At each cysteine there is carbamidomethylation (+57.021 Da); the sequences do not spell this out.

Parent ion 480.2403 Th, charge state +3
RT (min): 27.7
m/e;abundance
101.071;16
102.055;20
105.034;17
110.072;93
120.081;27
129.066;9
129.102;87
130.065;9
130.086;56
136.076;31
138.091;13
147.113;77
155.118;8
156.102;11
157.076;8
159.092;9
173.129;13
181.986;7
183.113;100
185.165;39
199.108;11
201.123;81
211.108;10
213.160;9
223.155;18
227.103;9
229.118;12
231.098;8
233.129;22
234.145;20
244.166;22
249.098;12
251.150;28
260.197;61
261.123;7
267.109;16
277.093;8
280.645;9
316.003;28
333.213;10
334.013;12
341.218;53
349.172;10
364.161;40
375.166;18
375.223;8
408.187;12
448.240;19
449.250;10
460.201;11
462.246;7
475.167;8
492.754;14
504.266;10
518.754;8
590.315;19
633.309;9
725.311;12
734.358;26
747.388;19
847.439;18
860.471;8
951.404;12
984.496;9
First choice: EVPEHITEEDLK
How sure: very high
Alternatives: none close
PTMs: none | Chemical formula: C62H99N15O24 | Calculated mass: 1437.6987 Da | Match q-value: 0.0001 | Taxon: Mus musculus | Neutral mass: 1437.699 Da | Order taken from the database: E1-V2, P3-E4
Peak assignments: 110.072 -> imm. H, 129.102 -> y1-H2O, 201.123 -> a2, 147.113 -> y1, 260.197 -> y2, 130.086 -> y1-NH3, 364.161 -> PEH internal, 734.358 -> y6, 102.055 -> a1, 847.439 -> y7, 492.754 -> y8 2+, 229.118 -> b2, 211.108 -> b2-H2O, 504.266 -> y4, 633.309 -> y5, 984.496 -> y8, 475.167 -> TEED internal, 375.223 -> y3

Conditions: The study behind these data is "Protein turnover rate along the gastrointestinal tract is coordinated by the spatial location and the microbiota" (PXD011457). organism=Mus musculus. The sample: fraction: SAX fraction pH 3. Proteolysis: trypsin. Ion dissociation was performed by HCD.